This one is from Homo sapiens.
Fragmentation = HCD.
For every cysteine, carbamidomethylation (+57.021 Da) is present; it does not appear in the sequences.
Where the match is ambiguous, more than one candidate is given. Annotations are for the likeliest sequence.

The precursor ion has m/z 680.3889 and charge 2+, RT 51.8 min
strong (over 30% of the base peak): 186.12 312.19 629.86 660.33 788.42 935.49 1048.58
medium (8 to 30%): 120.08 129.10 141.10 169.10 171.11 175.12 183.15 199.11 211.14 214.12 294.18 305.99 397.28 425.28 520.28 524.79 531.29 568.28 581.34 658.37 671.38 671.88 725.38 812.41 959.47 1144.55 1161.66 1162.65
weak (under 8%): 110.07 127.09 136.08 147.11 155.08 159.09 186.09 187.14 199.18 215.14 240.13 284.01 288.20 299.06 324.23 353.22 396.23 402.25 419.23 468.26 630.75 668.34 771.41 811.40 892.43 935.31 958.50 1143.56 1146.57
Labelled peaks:
- y1 +R, 175.12
- y2 +L, 288.20
- y3 +N, 402.25
- y4 +E, 531.29
- y5 +E, 660.33
- y6 +K, 788.42
- y7 +F, 935.49
- y7++, 468.26
- y8 +I, 1048.58
- y8++, 524.79
- y9 +I, 1161.66
- y9++, 581.34
- y10++ +P, 629.86
- b2 +TP, 199.11
- b3 +I, 312.19
- b4 +I, 425.28
- b3-H2O, 294.18
- a2, 171.11
- a4, 397.28
- prec-H2O++, 671.38
- int PI-CO, 183.15
- int PI, 211.14
- int PII, 324.23
- imm. F, 120.08
- prec-H2O++ M+1, 671.88
Rank 1: TPIIFKEENLR [secure]
Monoisotopic mass: 1358.7558 Da
Intensity explained: 64%
Backbone bonds with an ion: 10 of 10
From protein: Small ribosomal subunit protein mS22 (MRPS22, P82650)
Species: Homo sapiens
Precursor neutral mass: 1358.763 Da
Order not fixed by the main ion series: none